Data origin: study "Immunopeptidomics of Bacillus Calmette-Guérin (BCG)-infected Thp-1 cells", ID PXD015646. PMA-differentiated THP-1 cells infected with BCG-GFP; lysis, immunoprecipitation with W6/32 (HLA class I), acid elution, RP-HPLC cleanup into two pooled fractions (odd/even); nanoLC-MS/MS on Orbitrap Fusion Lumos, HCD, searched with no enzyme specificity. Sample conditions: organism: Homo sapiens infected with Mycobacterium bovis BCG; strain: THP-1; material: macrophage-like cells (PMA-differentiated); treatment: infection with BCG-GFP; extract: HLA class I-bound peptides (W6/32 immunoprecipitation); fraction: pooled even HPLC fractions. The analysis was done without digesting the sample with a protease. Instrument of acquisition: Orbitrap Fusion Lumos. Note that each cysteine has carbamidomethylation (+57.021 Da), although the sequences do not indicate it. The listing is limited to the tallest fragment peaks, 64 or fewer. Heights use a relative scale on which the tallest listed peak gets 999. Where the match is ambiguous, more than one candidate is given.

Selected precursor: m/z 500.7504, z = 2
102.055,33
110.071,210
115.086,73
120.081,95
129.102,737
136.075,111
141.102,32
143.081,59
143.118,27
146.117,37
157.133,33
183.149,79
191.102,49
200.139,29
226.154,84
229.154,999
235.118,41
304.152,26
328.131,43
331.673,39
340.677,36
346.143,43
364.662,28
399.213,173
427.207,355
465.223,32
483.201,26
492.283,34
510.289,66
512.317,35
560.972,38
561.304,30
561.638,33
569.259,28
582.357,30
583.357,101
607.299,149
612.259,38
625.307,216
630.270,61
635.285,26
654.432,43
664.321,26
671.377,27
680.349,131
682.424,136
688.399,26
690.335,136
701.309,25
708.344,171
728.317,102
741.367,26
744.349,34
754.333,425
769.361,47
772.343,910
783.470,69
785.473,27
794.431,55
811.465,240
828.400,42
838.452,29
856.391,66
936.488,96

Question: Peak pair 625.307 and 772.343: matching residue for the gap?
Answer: Peak-to-peak difference 147.036; matches methionine (M) with oxidation, residue mass 147.035.

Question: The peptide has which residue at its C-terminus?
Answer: Leucine or isoleucine, i.e. L/I.

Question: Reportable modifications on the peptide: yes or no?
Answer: Yes. What should be reported: oxidation on M7.

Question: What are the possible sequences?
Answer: AAFHPTM[Oxidation]PL (confidence 99%)

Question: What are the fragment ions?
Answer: [(110.071, "imm(H)"), (115.086, "a2"), (120.081, "imm(F)"), (143.081, "b2"), (229.154, "y2"), (235.118, "internal-HP"), (304.152, "b6-H2O^2"), (328.131, "internal-PTM[Oxidation]-H2O"), (346.143, "internal-PTM[Oxidation]"), (399.213, "a4"), (427.207, "b4"), (483.201, "internal-HPTM[Oxidation]"), (510.289, "y5-CH4SO"), (607.299, "b6-H2O"), (625.307, "b6"), (708.344, "b7-CH4SO"), (744.349, "a7"), (754.333, "b7-H2O"), (772.343, "b7")]

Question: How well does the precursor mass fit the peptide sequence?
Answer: The theoretical value, m/z 500.7497, yields a relative error of +1.5 ppm.